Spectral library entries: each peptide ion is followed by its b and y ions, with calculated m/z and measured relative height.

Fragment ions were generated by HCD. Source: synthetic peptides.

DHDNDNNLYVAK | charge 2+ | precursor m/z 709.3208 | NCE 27
#1 147.113,23 (y1)
#2 218.150,57 (y2)
#3 253.093,100 (b2)
#4 317.218,31 (y3)
#5 368.120,27 (b3)
#6 413.142,7 (b7 2+)
#7 469.684,14 (b8 2+)
#8 480.282,24 (y4)
#9 482.163,9 (b4)
#10 551.215,10 (b9 2+)
#11 593.366,5 (y5)
#12 597.190,12 (b5)
#13 600.749,3 (b10 2+)
#14 636.268,1 (b11 2+)
#15 651.807,40 (y11 2+)
#16 707.409,4 (y6)
#17 711.233,4 (b6)
#18 821.452,13 (y7)
#19 825.276,19 (b7)
#20 936.479,9 (y8)
#21 938.360,34 (b8)
#22 1050.521,21 (y9)
#23 1101.423,29 (b9)
#24 1165.548,50 (y10)
#25 1200.492,17 (b10)
#26 1271.529,7 (b11)

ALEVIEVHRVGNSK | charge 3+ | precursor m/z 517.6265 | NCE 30
#1 147.113,19 (y1)
#2 185.128,30 (b2)
#3 234.145,2 (y2)
#4 314.171,10 (b3)
#5 399.222,5 (y7 2+)
#6 405.209,2 (y4)
#7 413.239,3 (b4)
#8 448.757,15 (y8 2+)
#9 504.278,14 (y5)
#10 513.278,22 (y9 2+)
#11 569.820,66 (y10 2+)
#12 619.354,73 (y11 2+)
#13 655.366,4 (b6)
#14 660.379,4 (y6)
#15 683.875,100 (y12 2+)
#16 740.418,4 (y13 2+)
#17 797.438,10 (y7)
#18 896.506,7 (y8)
#19 1025.549,7 (y9)

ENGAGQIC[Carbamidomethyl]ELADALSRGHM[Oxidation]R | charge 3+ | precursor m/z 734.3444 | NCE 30
#1 175.119,13 (y1)
#2 244.093,5 (b2)
#3 301.114,11 (b3)
#4 429.173,3 (b5)
#5 472.248,22 (y8 2+)
#6 529.762,4 (y9 2+)
#7 565.280,12 (y10 2+)
#8 621.822,16 (y11 2+)
#9 686.344,26 (y12 2+)
#10 766.359,100 (y13 2+)
#11 822.901,80 (y14 2+)
#12 886.930,21 (y15 2+)
#13 915.441,77 (y16 2+)
#14 950.959,10 (y17 2+)
#15 979.470,29 (y18 2+)

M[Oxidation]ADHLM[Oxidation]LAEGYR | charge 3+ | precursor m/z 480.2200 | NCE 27
#1 175.119,8 (y1)
#2 219.080,2 (b2)
#3 262.627,1 (y4 2+)
#4 292.628,7 (b5 2+)
#5 298.145,3 (y5 2+)
#6 338.182,4 (y2)
#7 354.687,3 (y6 2+)
#8 366.146,36 (b6 2+)
#9 395.204,47 (y3)
#10 422.688,10 (b7 2+)
#11 428.205,8 (y7 2+)
#12 458.207,3 (b8 2+)
#13 471.166,7 (b4)
#14 484.747,4 (y8 2+)
#15 524.246,100 (y4)
#16 553.277,5 (y9 2+)
#17 584.250,10 (b5)
#18 595.283,63 (y5)
#19 610.790,12 (y10 2+)
#20 646.309,16 (y11 2+)
#21 708.367,39 (y6)
#22 731.285,28 (b6)
#23 844.369,10 (b7)
#24 855.403,9 (y7)
#25 915.406,2 (b8)
#26 968.487,3 (y8)

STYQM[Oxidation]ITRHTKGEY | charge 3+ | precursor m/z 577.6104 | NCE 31
#1 182.081,42 (y1)
#2 189.087,41 (b2)
#3 445.728,3 (y7 2+)
#4 496.240,21 (y4)
#5 496.251,21 (y8 2+)
#6 552.793,9 (y9 2+)
#7 597.288,7 (y5)
#8 618.296,4 (b10 2+)
#9 626.311,30 (y10 2+)
#10 682.343,31 (b11 2+)
#11 690.340,57 (y11 2+)
#12 734.347,7 (y6)
#13 771.872,100 (y12 2+)
#14 775.375,7 (b13 2+)
#15 822.396,8 (y13 2+)
#16 991.496,4 (y8)
#17 1104.580,4 (y9)

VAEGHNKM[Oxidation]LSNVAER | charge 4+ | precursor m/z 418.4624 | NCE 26
#1 171.113,14 (b2)
#2 175.119,16 (y1)
#3 188.103,3 (y3 2+)
#4 237.637,3 (y4 2+)
#5 247.622,1 (b5 2+)
#6 304.162,21 (y2)
#7 375.199,100 (y3)
#8 399.861,1 (b11 3+)
#9 432.884,1 (b12 3+)
#10 438.891,4 (y11 3+)
#11 442.208,2 (b8 2+)
#12 457.898,11 (y12 3+)
#13 468.234,4 (y8 2+)
#14 474.267,29 (y4)
#15 494.236,1 (b5)
#16 498.750,3 (b9 2+)
#17 500.912,12 (y13 3+)
#18 524.591,63 (y14 3+)
#19 542.266,6 (b10 2+)
#20 588.310,28 (y5)
#21 589.303,12 (y10 2+)
#22 599.288,23 (b11 2+)
#23 648.822,2 (b12 2+)
#24 675.342,17 (y6)
#25 686.344,11 (y12 2+)
#26 736.374,1 (b7)
#27 750.865,1 (y13 2+)
#28 788.426,6 (y7)
#29 935.461,2 (y8)

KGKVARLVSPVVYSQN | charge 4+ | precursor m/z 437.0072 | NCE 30
#1 133.061,31 (y1)
#2 186.124,2 (b2)
#3 261.119,7 (y2)
#4 284.864,1 (b8 3+)
#5 313.875,4 (b9 3+)
#6 314.219,2 (b3)
#7 320.716,1 (b6 2+)
#8 346.226,19 (b10 3+)
#9 348.151,9 (y3)
#10 377.258,1 (b7 2+)
#11 379.249,1 (b11 3+)
#12 412.271,1 (b12 3+)
#13 426.793,7 (b8 2+)
#14 470.309,100 (b9 2+)
#15 495.636,2 (b14 3+)
#16 511.215,5 (y4)
#17 518.835,25 (b10 2+)
#18 568.369,97 (b11 2+)
#19 610.283,4 (y5)
#20 617.903,62 (b12 2+)
#21 699.435,8 (b13 2+)
#22 742.951,1 (b14 2+)
#23 753.509,1 (b7)
#24 852.578,2 (b8)
#25 939.610,2 (b9)
#26 1135.731,2 (b11)
#27 1234.799,1 (b12)

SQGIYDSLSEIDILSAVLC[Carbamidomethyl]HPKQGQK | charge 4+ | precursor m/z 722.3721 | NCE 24
#1 216.098,24 (b2)
#2 273.119,13 (b3)
#3 386.203,11 (b4)
#4 489.270,5 (y13 3+)
#5 491.748,4 (y8 2+)
#6 548.290,8 (y9 2+)
#7 549.267,4 (b5)
#8 597.824,17 (y10 2+)
#9 603.001,5 (y16 3+)
#10 633.343,32 (y11 2+)
#11 664.294,9 (b6)
#12 675.026,7 (y18 3+)
#13 676.859,100 (y12 2+)
#14 733.401,79 (y13 2+)
#15 751.326,8 (b7)
#16 789.943,26 (y14 2+)
#17 822.458,5 (y7)
#18 834.428,23 (y22 3+)
#19 847.456,93 (y15 2+)
#20 864.410,14 (b8)
#21 891.130,13 (y24 3+)
#22 903.998,29 (y16 2+)
#23 951.442,5 (b9)
#24 968.520,19 (y17 2+)
#25 1012.036,36 (y18 2+)
#26 1068.578,5 (y19 2+)
#27 1080.484,16 (b10)
#28 1112.094,6 (y20 2+)
#29 1169.607,6 (y21 2+)
#30 1308.595,22 (b12)

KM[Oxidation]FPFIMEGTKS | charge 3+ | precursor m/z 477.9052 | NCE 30
#1 106.050,46 (y1)
#2 234.145,21 (y2)
#3 260.633,2 (b4 2+)
#4 261.132,2 (y5 2+)
#5 276.138,2 (b2)
#6 326.652,19 (y6 2+)
#7 334.167,3 (b5 2+)
#8 335.193,5 (y3)
#9 383.194,3 (y7 2+)
#10 390.709,2 (b6 2+)
#11 392.214,53 (y4)
#12 423.206,21 (b3)
#13 520.259,22 (b4)
#14 521.257,62 (y5)
#15 652.297,79 (y6)
#16 652.307,79 (y11 2+)
#17 667.327,100 (b5)
#18 765.381,13 (y7)
#19 780.411,52 (b6)
#20 911.452,5 (b7)
#21 912.450,4 (y8)